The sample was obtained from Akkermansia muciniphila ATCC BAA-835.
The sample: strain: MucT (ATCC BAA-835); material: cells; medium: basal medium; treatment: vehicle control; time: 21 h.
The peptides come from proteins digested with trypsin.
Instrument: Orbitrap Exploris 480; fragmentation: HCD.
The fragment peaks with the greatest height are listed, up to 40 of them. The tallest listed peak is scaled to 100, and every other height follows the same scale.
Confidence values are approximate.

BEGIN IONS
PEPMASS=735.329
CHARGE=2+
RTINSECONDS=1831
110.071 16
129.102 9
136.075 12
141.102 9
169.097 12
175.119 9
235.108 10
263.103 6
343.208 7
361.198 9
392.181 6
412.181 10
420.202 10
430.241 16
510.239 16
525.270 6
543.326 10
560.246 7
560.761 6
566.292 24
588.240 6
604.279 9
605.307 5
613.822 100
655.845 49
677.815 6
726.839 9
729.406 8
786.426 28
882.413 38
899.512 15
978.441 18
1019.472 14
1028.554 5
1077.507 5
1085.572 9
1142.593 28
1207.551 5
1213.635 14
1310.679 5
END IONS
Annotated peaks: 175.119 is y1 +R; 420.202 is y3 +NM; 882.413 is y7; 1019.472 is y8 +H; 510.239 is y8++; 560.761 is y9++ +T; 1207.551 is y10 +S; 604.279 is y10++; 677.815 is y11++ +F; 263.103 is b2 +DF; 588.240 is b5 +STH; 235.108 is a2; 560.246 is a5; 110.071 is immonium H
Plausible peptides: {"DFSTHFSLDNMR": "very high"}
Modified residues: none | Formula: C63H92N18O21S | Share of listed intensity explained: 27% | Cleavages seen: 7 of 11
Likely co-fragmented peptide: SAPAGGELGWISPAR [z=2] - 343.208 is y3; 430.241 is y4; 543.326 is y5; 729.406 is y6; 786.426 is y7; 899.512 is y8; 1028.554 is y9; 1085.572 is y10; 1142.593 is y11; 1213.635 is y12; 1310.679 is y13